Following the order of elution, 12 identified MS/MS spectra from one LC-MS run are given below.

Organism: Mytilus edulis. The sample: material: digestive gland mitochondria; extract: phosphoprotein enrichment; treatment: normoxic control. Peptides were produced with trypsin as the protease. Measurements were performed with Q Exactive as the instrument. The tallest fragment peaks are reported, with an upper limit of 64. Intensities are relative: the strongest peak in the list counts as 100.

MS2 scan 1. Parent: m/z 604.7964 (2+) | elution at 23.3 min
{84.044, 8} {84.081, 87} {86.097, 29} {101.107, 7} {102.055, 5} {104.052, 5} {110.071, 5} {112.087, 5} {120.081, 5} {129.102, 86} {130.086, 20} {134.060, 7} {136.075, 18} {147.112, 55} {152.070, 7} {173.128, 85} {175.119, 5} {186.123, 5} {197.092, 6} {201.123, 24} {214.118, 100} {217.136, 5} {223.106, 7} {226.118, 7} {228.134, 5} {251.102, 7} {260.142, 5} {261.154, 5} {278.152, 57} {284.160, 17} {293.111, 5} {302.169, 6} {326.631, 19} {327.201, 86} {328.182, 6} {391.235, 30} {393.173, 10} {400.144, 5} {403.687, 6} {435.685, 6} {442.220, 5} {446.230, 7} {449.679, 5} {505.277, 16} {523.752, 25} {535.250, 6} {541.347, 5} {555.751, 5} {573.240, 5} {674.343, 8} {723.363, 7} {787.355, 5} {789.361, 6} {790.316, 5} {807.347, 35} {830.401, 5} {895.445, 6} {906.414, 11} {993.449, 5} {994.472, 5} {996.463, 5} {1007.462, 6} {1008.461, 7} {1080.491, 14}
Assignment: KSGFDVEGQNK (very likely)
Peak labels:
mz,ion
147.112,y1
261.154,y2
446.230,y4
674.343,y6
789.361,y7
993.449,y9
1080.491,y10
535.250,b5
129.102,y1-H2O
130.086,y1-NH3
101.107,a1
84.044,immonium E-H2O
84.081,immonium K-NH3
102.055,immonium E
120.081,immonium F

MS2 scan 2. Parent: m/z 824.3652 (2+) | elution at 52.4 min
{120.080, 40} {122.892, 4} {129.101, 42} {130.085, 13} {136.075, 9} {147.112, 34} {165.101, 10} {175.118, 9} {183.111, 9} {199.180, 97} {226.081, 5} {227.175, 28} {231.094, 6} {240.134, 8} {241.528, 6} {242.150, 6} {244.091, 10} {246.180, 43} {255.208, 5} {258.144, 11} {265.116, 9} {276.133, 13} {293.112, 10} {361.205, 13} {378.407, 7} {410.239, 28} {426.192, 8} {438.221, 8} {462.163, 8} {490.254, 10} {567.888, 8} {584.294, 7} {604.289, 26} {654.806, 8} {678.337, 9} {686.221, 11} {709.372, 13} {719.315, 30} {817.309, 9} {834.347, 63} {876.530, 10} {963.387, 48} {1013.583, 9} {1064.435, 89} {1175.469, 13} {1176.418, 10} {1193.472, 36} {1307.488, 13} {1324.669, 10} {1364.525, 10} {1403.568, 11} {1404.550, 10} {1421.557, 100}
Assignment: LLGGNETEDDNEDVK (very likely)
Peak labels:
mz,ion
147.112,y1
246.180,y2
361.205,y3
490.254,y4
604.289,y5
719.315,y6
834.347,y7
963.387,y8
1064.435,y9
1193.472,y10
1364.525,y12
1421.557,y13
227.175,b2
584.294,b6
129.101,y1-H2O
130.085,y1-NH3
817.309,y7-NH3
1175.469,y10-H2O
1403.568,y13-H2O
1404.550,y13-NH3
199.180,a2
226.081,int(NE-H2O)
244.091,int(NE)

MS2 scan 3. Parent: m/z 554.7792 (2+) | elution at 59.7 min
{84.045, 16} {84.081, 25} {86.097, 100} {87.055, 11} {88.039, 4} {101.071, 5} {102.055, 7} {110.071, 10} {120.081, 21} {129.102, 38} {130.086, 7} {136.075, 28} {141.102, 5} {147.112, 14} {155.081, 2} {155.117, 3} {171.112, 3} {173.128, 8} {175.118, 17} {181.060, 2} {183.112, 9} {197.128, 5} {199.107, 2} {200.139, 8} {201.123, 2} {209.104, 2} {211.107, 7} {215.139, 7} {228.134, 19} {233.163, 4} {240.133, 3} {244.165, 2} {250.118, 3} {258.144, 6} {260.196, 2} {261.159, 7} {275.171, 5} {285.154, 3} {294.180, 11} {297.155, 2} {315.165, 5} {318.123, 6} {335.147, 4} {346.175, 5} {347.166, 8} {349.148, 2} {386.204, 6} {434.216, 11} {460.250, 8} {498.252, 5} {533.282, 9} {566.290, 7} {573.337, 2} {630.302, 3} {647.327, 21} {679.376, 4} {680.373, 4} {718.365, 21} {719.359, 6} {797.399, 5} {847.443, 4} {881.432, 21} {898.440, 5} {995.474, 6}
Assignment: LNYANVVC(cam)R (near certain)
Peak labels:
mz,ion
175.118,y1
335.147,y2
434.216,y3
533.282,y4
647.327,y5
718.365,y6
881.432,y7
995.474,y8
228.134,b2
318.123,y2-NH3
630.302,y5-NH3
211.107,b2-NH3
200.139,a2
285.154,int(ANV)
349.148,int(NYA)
86.097,immonium L/I
87.055,immonium N
136.075,immonium Y

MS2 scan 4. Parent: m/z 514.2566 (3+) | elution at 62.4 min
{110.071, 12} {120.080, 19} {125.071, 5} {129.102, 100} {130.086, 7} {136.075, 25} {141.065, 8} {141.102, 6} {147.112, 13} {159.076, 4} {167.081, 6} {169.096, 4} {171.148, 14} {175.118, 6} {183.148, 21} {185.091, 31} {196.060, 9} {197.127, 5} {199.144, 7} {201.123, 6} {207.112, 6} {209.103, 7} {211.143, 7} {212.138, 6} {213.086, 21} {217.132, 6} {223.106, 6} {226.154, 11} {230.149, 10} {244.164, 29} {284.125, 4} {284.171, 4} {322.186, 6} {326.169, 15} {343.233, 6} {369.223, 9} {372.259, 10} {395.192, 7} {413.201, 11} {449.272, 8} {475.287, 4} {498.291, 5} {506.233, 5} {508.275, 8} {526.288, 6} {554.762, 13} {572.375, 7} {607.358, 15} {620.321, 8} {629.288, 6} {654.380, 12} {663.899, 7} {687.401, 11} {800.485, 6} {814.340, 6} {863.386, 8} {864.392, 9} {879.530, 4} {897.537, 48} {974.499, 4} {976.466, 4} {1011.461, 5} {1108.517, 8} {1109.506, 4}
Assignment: VVAYPFEDHNPPR (near certain)
Peak labels:
mz,ion
175.118,y1
369.223,y3
620.321,y5
864.392,y7
1011.461,y8
506.233,y8++
1108.517,y9
554.762,y9++
199.144,b2
171.148,a2
110.071,immonium H
120.080,immonium F
136.075,immonium Y

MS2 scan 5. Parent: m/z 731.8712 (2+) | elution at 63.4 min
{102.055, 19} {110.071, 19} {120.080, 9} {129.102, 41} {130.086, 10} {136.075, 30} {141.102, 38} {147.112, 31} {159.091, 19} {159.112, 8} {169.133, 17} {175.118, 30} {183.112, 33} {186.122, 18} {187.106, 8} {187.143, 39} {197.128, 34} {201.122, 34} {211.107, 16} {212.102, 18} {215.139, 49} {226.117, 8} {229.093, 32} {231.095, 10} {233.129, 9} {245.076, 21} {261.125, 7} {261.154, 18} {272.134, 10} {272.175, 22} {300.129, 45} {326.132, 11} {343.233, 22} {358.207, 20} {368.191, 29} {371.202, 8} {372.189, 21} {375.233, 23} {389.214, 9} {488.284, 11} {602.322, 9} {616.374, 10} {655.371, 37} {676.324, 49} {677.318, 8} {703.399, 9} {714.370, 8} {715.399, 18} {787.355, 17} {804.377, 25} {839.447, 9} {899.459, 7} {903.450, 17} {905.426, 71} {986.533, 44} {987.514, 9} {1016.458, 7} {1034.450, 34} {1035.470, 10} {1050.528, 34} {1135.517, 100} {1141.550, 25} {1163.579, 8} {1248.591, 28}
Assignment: LTITETQGEDISR (near certain)
Peak labels:
mz,ion
175.118,y1
375.233,y3
676.324,y6
804.377,y7
905.426,y8
1135.517,y10
1248.591,y11
215.139,b2
358.207,y3-NH3
787.355,y7-NH3
1016.458,y9-H2O
197.128,b2-H2O
187.143,a2
102.055,immonium E

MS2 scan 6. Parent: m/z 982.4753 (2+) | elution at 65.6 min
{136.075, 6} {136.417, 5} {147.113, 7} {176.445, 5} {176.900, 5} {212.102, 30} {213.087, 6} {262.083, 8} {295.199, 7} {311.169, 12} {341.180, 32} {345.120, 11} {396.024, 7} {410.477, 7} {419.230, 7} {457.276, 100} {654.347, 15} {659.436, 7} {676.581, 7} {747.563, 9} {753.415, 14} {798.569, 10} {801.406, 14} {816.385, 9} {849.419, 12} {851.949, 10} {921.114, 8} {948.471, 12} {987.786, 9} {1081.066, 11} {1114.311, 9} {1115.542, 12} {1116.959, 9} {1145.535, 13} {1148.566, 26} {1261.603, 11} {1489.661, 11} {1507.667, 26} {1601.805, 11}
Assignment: C(cam)TTPDKLEAVYNDPNVK (very likely)
Peak labels:
mz,ion
147.113,y1
457.276,y4
849.419,y7
948.471,y8
1148.566,y10
1601.805,y14
801.406,y14++
851.949,y15++
262.083,b2
816.385,b7
1115.542,b10
1507.667,b13
345.120,b3-H2O
1489.661,b13-H2O
212.102,int(PN)
213.087,int(PD)
311.169,int(PNV)
341.180,int(PDK)
654.347,int(PDKLEA)
136.075,immonium Y

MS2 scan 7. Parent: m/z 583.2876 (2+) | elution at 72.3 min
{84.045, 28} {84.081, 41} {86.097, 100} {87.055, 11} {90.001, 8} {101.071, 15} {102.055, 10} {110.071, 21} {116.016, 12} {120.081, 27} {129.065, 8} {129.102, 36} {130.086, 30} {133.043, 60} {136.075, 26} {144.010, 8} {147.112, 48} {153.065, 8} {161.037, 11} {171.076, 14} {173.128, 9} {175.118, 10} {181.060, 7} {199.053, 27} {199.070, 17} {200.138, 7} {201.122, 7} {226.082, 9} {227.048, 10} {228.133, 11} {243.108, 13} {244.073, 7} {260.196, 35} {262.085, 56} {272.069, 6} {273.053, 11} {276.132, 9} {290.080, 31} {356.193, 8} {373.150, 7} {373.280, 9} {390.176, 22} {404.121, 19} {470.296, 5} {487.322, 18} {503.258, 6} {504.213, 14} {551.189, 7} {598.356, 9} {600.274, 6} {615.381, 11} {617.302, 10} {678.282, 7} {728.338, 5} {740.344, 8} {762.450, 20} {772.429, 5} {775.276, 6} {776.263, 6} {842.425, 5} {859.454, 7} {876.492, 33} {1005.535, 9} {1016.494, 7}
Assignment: C(cam)ENFQNILK (near certain)
Peak labels:
mz,ion
147.112,y1
260.196,y2
373.280,y3
487.322,y4
615.381,y5
762.450,y6
876.492,y7
1005.535,y8
290.080,b2
404.121,b3
551.189,b4
129.102,y1-H2O
130.086,y1-NH3
470.296,y4-NH3
598.356,y5-NH3
272.069,b2-H2O
775.276,b6-H2O
776.263,b6-NH3
133.043,a1
262.085,a2
200.138,int(NI-CO)
228.133,int(NI)
243.108,int(QN)
276.132,int(FQ)
356.193,int(QNI)
390.176,int(NFQ)
503.258,int(FQNI)
84.045,immonium E-H2O
84.081,immonium K-NH3
86.097,immonium L/I
87.055,immonium N
101.071,immonium Q
102.055,immonium E
120.081,immonium F

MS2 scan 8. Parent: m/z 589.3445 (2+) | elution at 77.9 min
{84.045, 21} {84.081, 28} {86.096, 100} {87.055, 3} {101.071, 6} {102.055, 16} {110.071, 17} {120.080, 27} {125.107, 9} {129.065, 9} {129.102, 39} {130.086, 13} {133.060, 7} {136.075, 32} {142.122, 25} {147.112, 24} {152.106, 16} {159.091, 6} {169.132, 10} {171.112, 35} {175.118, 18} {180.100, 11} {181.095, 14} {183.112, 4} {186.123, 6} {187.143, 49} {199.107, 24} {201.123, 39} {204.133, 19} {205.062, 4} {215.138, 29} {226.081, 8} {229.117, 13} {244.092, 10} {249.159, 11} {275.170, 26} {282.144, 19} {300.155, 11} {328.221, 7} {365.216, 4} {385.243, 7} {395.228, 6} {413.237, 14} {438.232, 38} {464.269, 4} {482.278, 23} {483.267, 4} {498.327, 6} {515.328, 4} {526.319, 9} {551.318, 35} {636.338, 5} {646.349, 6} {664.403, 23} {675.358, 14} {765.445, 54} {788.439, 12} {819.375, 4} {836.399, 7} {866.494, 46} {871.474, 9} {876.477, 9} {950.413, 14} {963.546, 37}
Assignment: LTPTTILYAGK (near certain)
Peak labels:
mz,ion
147.112,y1
204.133,y2
275.170,y3
438.232,y4
551.318,y5
664.403,y6
765.445,y7
866.494,y8
963.546,y9
482.278,y9++
215.138,b2
413.237,b4
129.102,y1-H2O
130.086,y1-NH3
186.123,y2-H2O
395.228,b4-H2O
187.143,a2
385.243,a4
101.071,int(AG-CO)
129.065,int(AG)
171.112,int(TP-CO)
181.095,int(TP-H2O)
199.107,int(TP)
282.144,int(TPT-H2O)
300.155,int(TPT)
328.221,int(TIL)
526.319,int(PTTIL)
84.081,immonium K-NH3
86.096,immonium L/I
136.075,immonium Y

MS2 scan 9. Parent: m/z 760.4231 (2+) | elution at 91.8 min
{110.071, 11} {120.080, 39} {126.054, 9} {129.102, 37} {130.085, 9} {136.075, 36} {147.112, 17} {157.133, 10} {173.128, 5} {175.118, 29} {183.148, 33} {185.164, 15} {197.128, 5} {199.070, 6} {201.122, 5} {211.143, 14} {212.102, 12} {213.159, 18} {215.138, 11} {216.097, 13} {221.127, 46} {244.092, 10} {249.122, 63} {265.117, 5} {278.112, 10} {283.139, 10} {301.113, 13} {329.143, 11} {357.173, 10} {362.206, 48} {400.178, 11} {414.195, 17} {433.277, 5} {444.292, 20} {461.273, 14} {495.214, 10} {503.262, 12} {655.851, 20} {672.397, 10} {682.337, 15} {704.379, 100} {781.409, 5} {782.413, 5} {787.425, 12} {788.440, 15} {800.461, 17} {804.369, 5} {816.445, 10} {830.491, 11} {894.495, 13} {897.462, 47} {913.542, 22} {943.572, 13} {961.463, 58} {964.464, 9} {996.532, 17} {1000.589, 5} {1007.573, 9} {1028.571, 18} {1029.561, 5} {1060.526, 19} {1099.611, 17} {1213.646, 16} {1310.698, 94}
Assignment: IANDVIIVTSSLM(ox)K (very likely)
Peak labels:
mz,ion
147.112,y1
682.337,y6
781.409,y7
894.495,y8
1007.573,y9
414.195,b4
129.102,y1-H2O
130.085,y1-NH3
830.491,y8-CH4SO
943.572,y9-CH4SO
157.133,a2

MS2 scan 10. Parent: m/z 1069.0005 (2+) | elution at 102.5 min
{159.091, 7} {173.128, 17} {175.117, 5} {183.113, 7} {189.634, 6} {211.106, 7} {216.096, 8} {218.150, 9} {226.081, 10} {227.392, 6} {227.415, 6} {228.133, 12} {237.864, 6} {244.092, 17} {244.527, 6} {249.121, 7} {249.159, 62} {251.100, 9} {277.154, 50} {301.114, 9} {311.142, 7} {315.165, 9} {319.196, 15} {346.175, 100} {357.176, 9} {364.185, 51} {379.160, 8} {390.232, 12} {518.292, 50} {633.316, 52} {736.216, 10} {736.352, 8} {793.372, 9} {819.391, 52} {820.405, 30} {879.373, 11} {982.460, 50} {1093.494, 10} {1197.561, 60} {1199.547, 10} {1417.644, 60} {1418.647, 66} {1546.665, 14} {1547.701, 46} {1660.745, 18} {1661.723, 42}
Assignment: IYSINEGYSQYWDQATAK (near certain)
Peak labels:
mz,ion
218.150,y2
319.196,y3
390.232,y4
518.292,y5
633.316,y6
819.391,y7
982.460,y8
1197.561,y10
1417.644,y12
1546.665,y13
1660.745,y14
277.154,b2
364.185,b3
1093.494,y9-NH3
346.175,b3-H2O
249.159,a2
216.096,int(SQ)
226.081,int(NE-H2O)
228.133,int(IN)
244.092,int(NE)
251.100,int(YS)
301.114,int(NEG)
315.165,int(SIN)
357.176,int(INE)
379.160,int(YSQ)
159.091,immonium W
1418.647,y12 iso1

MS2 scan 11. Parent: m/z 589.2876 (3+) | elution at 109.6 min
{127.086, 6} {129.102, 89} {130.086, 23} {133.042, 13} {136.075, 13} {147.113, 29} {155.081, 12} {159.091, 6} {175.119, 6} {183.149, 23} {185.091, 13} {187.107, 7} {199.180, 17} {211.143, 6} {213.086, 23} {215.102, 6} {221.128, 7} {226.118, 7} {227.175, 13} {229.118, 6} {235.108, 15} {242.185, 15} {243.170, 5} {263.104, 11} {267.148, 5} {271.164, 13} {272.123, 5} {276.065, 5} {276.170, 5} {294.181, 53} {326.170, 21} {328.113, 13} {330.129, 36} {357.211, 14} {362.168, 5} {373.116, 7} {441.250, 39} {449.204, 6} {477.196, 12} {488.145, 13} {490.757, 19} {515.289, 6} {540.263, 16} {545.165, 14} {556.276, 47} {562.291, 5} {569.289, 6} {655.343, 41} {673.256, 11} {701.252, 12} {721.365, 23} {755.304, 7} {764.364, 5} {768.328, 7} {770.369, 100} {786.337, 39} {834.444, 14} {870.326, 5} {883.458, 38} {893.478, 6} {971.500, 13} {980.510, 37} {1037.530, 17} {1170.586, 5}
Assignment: LKDPDC(cam)GPLDVDFFK (near certain)
Peak labels:
mz,ion
147.113,y1
294.181,y2
441.250,y3
221.128,y3++
556.276,y4
655.343,y5
770.369,y6
883.458,y7
980.510,y8
490.757,y8++
1037.530,y9
242.185,b2
357.211,b3
569.289,b5
786.337,b7
129.102,y1-H2O
130.086,y1-NH3
276.170,y2-H2O
768.328,b7-H2O
127.086,int(GP-CO)
155.081,int(GP)
183.149,int(PL-CO)
185.091,int(DP-CO)
187.107,int(DV-CO)
211.143,int(PL)
213.086,int(DP)
215.102,int(DV)
229.118,int(LD)
235.108,int(DF-CO)
263.104,int(DF)
276.065,int(DC(cam))
326.170,int(PLD)
328.113,int(DPD)
330.129,int(DVD)
362.168,int(VDF)
373.116,int(PDC(cam))
477.196,int(DVDF)
488.145,int(DPDC(cam))
540.263,int(PLDVD)
133.042,immonium C(cam)

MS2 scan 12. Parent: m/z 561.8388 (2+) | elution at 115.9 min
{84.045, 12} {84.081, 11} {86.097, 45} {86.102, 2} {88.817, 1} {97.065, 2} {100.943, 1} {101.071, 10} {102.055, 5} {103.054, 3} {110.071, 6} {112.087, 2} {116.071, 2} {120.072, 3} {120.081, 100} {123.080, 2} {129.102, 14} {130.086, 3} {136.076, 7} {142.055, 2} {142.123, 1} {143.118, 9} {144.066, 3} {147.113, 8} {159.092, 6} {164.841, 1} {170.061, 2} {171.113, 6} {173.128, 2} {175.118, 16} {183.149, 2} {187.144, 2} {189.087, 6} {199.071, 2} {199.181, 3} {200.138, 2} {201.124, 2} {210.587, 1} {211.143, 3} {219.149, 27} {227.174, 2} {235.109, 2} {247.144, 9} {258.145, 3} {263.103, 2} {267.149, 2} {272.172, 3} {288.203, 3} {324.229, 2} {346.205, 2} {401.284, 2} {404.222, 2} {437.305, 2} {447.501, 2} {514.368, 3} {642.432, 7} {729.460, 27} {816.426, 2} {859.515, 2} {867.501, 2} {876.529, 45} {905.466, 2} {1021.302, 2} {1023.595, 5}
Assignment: VFFSQLLLR (near certain)
Peak labels:
mz,ion
175.118,y1
288.203,y2
401.284,y3
514.368,y4
642.432,y5
729.460,y6
876.529,y7
1023.595,y8
247.144,b2
219.149,a2
199.181,int(LL-CO)
227.174,int(LL)
235.109,int(FS)
84.045,immonium Q-NH3
86.097,immonium L/I
101.071,immonium Q
112.087,immonium R-NH3
120.081,immonium F